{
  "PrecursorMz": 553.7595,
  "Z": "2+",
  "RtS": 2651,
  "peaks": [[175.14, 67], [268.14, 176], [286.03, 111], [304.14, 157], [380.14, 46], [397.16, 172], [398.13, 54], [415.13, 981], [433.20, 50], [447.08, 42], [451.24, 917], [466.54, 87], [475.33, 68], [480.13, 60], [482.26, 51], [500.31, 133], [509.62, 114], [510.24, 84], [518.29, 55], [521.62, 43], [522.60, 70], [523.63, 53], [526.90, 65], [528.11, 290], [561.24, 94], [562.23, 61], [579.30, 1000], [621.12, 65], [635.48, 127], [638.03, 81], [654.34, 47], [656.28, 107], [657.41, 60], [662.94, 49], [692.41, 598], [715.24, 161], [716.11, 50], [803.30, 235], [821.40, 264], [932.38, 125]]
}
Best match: [Formyl]-EQELQFER (prob. 85%)
PTMs: formylation on the N-terminus | Precursor mass error: +0.4 ppm | Backbone bonds with an ion: 7 of 7 | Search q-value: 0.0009 | From protein: Catenin delta 2 (Ctnnd2, F1M787) | Protein positions: 57-64 | Taxon: Rattus norvegicus
Explained peaks: 579.30 y4; 415.13 b3; 451.24 y3; 692.41 y5; 528.11 b4; 821.40 y6; 803.30 b6; 268.14 b2-H2O; 397.16 b3-H2O; 304.14 y2; 932.38 b7; 286.03 b2; 656.28 b5; 561.24 y4-H2O; 510.24 b4-H2O; 475.33 y7²⁺; 175.14 y1; 657.41 b5 iso1; 433.20 y3-H2O

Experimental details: Species of origin: Rattus norvegicus. The study characterises AMPA receptor complexes containing the auxiliary subunit GSG1L in rat brain. GSG1L-containing complexes were affinity purified from solubilized brain membranes of wild-type rats with three anti-GSG1L antibodies, with GSG1L knockout brain as negative control, and co-purified proteins were quantified by LC-MS/MS. Affinity purification from solubilized rat brain membranes; SDS-PAGE, silver stain, lanes cut in two, in-gel trypsin digestion; nano-LC C18 reversed phase, Orbitrap Elite, positive ESI, CID top-10 data-dependent acquisition. Sample details: material: brain membranes; extract: affinity purified protein complexes, in-gel tryptic digest. enzyme=trypsin. Tandem mass spectra were obtained on LTQ Orbitrap Elite. Low-resolution MS/MS; allow 0.5 m/z on fragment masses.